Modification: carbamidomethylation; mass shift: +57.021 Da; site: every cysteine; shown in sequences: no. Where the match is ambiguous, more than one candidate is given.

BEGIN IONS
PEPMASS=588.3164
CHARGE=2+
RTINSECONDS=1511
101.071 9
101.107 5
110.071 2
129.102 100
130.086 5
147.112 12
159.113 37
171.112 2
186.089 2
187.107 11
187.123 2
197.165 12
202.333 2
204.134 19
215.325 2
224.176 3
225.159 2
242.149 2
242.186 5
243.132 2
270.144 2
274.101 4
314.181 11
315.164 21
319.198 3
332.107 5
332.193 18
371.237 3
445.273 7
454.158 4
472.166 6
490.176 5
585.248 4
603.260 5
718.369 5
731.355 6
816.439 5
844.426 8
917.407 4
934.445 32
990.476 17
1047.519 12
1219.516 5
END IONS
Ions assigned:
y1	147.112
y2	204.134
y3	332.193
y4	445.273
y7	718.369
y9	934.445
y10	1047.519
b2	242.186
b7	731.355
b8	844.426
y1-18	129.102
y1-17	130.086
y2-17	187.107
y3-18	314.181
y3-17	315.164
y9-17	917.407
b2-18	224.176
b2-17	225.159
a1	101.107
a8	816.439
internal-QG	186.089
internal-LQ	242.149
internal-DSA	274.101
internal-SED	332.107
Imm-Q	101.071
Putative peptide: KLSEDSALQGK
P(correct): 50%
Other contenders: KLSEDSAIQGK, 50%

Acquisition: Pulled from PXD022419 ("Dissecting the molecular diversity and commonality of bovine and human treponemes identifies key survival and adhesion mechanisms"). The sample: material: cell pellet. Digestion of the proteins employed trypsin. The instrument used was Q Exactive.